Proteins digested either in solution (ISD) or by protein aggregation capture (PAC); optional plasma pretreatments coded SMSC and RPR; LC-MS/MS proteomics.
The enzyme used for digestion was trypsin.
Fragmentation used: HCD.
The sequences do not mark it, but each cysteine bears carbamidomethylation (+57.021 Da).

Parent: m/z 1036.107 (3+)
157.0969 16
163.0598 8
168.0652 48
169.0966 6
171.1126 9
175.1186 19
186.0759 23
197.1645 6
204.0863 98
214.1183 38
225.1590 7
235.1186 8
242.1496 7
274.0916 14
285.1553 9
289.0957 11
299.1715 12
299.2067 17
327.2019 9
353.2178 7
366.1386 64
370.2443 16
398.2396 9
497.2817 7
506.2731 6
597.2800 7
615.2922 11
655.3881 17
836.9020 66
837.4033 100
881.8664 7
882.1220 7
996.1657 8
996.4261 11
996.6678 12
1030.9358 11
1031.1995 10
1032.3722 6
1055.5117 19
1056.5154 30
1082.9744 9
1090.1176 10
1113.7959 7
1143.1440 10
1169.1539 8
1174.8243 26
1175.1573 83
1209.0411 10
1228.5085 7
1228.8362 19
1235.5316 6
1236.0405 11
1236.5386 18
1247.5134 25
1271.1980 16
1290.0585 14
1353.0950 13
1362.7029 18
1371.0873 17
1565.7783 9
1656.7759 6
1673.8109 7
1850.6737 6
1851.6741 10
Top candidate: QCNPHGSYGGTCDPATGQCSCRPGVGGLR [about even]
Ions assigned:
mz,ion
175.12,y1
289.10,b2
655.39,y7
836.90,y16^2
837.40,y16^2+i
1235.53,y24^2
1236.04,y24^2+i
1236.54,y24^2+2i